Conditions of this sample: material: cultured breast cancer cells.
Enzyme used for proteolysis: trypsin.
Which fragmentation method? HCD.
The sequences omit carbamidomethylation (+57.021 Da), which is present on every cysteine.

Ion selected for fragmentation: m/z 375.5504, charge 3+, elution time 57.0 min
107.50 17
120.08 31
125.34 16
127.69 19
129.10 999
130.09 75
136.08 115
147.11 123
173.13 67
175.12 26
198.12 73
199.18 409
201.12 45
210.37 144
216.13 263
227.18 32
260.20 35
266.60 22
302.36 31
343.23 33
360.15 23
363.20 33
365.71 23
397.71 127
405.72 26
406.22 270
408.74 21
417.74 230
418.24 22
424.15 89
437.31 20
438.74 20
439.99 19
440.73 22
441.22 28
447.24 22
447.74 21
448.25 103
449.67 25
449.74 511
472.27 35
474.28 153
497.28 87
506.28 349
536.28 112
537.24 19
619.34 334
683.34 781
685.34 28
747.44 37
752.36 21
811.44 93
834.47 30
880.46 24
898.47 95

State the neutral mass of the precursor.
1123.629 Da, where the mass equals 3 times (m/z − 1.00728).

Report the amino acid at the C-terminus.
Residue: lysine (K).

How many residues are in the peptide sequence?
The peptide is 9 residues long.

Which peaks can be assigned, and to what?
120.08 -> Imm-F, 129.10 -> y1-H2O, 130.09 -> y1-NH3, 147.11 -> y1, 173.13 -> internal-LS-CO, 198.12 -> internal-SK-H2O, 199.18 -> a2, 201.12 -> internal-LS, 216.13 -> internal-SK, 227.18 -> b2, 260.20 -> y2, 343.23 -> y3-CH4SO, 363.20 -> internal-SKF, 397.71 -> y6-NH3++, 406.22 -> y6++, 417.74 -> y7-CH4SO++, 424.15 -> internal-FEM[+15.9949], 440.73 -> y7-H2O++, 441.22 -> y7-NH3++, 449.74 -> y7++, 472.27 -> y4-CH4SO, 474.28 -> y8-CH4SO++, 497.28 -> y8-H2O++, 506.28 -> y8++, 536.28 -> y4, 619.34 -> y5-CH4SO, 683.34 -> y5, 747.44 -> y6-CH4SO, 811.44 -> y6, 834.47 -> y7-CH4SO, 880.46 -> y7-H2O, 898.47 -> y7

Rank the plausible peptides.
LLSKFEM[+15.9949]IK (prob. 0.99)